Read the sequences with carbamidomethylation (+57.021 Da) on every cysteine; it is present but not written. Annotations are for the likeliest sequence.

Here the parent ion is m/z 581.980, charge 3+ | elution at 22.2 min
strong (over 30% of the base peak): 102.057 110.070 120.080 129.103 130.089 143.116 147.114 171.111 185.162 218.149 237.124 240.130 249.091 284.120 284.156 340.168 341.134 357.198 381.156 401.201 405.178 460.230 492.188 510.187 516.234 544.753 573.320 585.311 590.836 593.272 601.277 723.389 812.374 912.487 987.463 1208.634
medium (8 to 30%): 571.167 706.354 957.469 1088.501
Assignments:
ion	m/z
y1	147.11
y2	218.15
y10^2	590.84
b2	171.11
b4	401.20
b10^2	601.28
y1-H2O	129.10
a2	143.12
imm(H)	110.07
Best hit: LGETYKEHQDIVIAK - 0.90
PTMs: none
Theoretical neutral mass: 1742.9203 Da
Matched intensity: 25%
Bond coverage: 6 of 14
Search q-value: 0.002
Protein: Protein disulfide-isomerase (P4HB, P21195)
Residues: 411-425
Protein's organism: Oryctolagus cuniculus
Order not shown by the fragments: L1-G2, E3-T4, K6-D10, I11-I13

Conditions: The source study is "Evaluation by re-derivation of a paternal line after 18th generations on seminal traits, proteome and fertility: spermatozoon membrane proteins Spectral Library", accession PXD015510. Species of origin: Oryctolagus cuniculus cuniculus. Recorded for this sample: strain: paternal line R; material: spermatozoa. Protease: trypsin. The measurements were made on TripleTOF 5600.